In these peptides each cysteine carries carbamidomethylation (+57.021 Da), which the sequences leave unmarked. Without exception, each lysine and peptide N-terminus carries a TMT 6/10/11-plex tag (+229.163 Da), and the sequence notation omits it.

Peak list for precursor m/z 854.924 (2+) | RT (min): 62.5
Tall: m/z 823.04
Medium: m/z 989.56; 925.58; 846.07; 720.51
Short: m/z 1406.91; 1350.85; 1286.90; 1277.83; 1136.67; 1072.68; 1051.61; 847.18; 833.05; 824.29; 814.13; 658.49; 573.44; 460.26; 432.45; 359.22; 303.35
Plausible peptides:
* ETLFPSM(ox)PEEQR [99%]
Elemental formula: C71[13C]4H118N17[15N]O25S; Monoisotopic mass: 1707.8341 Da; Matched intensity: 30%; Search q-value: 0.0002; Measured neutral mass: 1707.833 Da; Residues whose order the peaks leave open: T2-L3, P5-M7, P8-E9, Q11-R12
Annotation:
- 720.51: b4
- 846.07: prec-H2O 2+
- 989.56: y8
- 573.44: b3
- 303.35: y2
- 1136.67: y9
- 1051.61: b7
- 359.22: b1
- 1406.91: b10
- 658.49: y5
- 1277.83: b9

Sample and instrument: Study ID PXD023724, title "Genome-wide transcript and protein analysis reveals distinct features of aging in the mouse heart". Organism(s): Mus musculus. Sample conditions: strain: Diversity Outbred; material: heart; mixed in run: 10 mice of ages 6, 12 and 18 months, both sexes. Digested with trypsin. For these measurements the instrument was Orbitrap Fusion and fragmentation was done by CID. Low-resolution MS/MS; allow 0.5 m/z on fragment masses.